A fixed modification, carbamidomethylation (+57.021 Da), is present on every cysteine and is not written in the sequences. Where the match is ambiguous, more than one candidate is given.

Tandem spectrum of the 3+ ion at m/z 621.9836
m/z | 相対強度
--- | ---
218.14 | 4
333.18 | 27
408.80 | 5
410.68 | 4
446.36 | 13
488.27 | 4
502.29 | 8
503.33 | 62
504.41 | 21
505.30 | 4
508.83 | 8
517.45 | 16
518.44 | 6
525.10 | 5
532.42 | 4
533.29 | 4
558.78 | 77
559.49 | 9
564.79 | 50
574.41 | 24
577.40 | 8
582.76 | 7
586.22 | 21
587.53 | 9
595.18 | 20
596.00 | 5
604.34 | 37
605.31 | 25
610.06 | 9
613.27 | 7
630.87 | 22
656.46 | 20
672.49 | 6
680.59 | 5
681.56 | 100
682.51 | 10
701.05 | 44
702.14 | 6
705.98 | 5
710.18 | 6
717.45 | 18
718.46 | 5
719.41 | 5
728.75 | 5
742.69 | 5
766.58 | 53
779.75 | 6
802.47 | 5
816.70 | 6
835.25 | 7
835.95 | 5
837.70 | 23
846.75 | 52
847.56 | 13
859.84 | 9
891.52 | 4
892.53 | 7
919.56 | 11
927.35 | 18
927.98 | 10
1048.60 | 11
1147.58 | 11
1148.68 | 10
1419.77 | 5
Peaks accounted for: 218.14: y2, 333.18: y3, 408.80: y8^2+, 410.68: b9^2+, 446.36: y4, 503.33: y5, 504.41: y5 13C, 574.41: b12^2+, 577.40: b6, 587.53: y11^2+, 604.34: y6, 630.87: b13^2+, 672.49: b14-H2O^2+, 681.56: b14^2+, 701.05: b15-H2O^2+, 717.45: y7, 718.46: y7 13C, 766.58: b16^2+, 802.47: b9-H2O, 837.70: y17-H2O^2+, 846.75: y17^2+, 859.84: b18^2+, 919.56: b10, 1048.60: b11, 1147.58: b12, 1148.68: b12 13C
Candidate: TAPSGYGGEVEVLTGIDAK
Match probability: 99%
Modified residues: none | Calculated monoisotopic mass: 1862.9262 Da | Matched intensity: 57% | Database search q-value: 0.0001 | Protein match: Ion-translocating oxidoreductase complex subunit G (rnfG, A0ABT5UPW6) | Organism: Eubacterium limosum

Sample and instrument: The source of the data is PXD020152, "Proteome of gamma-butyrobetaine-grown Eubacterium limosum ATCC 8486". This sample is of Eubacterium limosum origin. The sample: strain: ATCC 8486; genome: CP019962.1; material: cells; treatment: gamma-butyrobetaine as growth substrate; dose: 50 mM; medium: defined anaerobic low salt medium. The proteins had been digested by trypsin. Instrument used: Orbitrap Fusion. The fragment scans are low resolution (about ±0.5 m/z).